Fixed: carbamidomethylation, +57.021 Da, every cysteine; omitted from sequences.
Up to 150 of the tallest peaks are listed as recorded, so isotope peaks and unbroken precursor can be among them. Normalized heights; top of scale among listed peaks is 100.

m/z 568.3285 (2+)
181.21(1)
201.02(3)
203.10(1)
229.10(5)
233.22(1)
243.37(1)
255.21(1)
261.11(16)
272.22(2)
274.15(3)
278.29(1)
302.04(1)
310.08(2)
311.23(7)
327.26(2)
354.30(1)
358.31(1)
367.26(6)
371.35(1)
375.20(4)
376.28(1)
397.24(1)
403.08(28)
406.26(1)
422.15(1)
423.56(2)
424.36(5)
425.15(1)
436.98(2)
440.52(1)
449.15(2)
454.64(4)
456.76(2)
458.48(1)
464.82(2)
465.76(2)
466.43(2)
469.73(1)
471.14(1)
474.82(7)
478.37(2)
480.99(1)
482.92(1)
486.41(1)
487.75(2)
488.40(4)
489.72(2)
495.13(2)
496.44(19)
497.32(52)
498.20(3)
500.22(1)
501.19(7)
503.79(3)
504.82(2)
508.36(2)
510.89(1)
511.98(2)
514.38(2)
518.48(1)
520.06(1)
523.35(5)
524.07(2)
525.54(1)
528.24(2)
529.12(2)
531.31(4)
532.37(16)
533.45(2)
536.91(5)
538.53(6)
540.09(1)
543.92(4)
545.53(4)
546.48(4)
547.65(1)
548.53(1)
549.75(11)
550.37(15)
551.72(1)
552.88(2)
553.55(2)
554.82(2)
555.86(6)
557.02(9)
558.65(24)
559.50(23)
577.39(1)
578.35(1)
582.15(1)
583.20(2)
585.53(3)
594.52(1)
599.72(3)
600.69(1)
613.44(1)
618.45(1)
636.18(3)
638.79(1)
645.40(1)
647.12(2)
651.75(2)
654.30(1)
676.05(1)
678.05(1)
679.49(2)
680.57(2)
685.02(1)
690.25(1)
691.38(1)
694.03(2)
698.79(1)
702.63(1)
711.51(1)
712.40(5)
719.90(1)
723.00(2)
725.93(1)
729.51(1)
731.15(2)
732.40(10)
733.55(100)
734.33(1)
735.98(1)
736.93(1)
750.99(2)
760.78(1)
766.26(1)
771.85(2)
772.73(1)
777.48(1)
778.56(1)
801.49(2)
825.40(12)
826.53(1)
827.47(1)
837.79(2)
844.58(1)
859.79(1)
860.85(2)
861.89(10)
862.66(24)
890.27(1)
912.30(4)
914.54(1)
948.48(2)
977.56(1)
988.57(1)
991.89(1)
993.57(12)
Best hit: AAMEPIVISAK[Label:13C(6)]
Assignment confidence: 99%
PTMs: a heavy SILAC label on K11; Calculated mass: 1134.6414 Da; Error: +0.9 ppm; Intensity explained: 41%; Precursor neutral mass: 1134.642 Da; Order taken from the database: P5-I6, S9-K11
Ions assigned: 311.23: y3, 424.36: y4, 523.35: y5, 733.55: y7, 367.26: y7++, 862.66: y8, 993.57: y9, 497.32: y9++, 274.15: b3, 403.08: b4, 712.40: b7, 825.40: b8, 375.20: a4, 826.53: b8 isotope

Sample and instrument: Species of origin: Mus musculus. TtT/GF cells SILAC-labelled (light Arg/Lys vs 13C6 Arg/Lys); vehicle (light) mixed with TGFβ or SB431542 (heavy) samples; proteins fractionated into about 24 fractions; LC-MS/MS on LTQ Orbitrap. Recorded for this sample: strain: TtT/GF; material: cultured cells; silac mix: vehicle (light) and TGFβ (heavy); fraction: fraction 13. The enzyme used for digestion was trypsin. The measurements were made on LTQ Orbitrap. The fragment scans are low resolution (about ±0.5 m/z).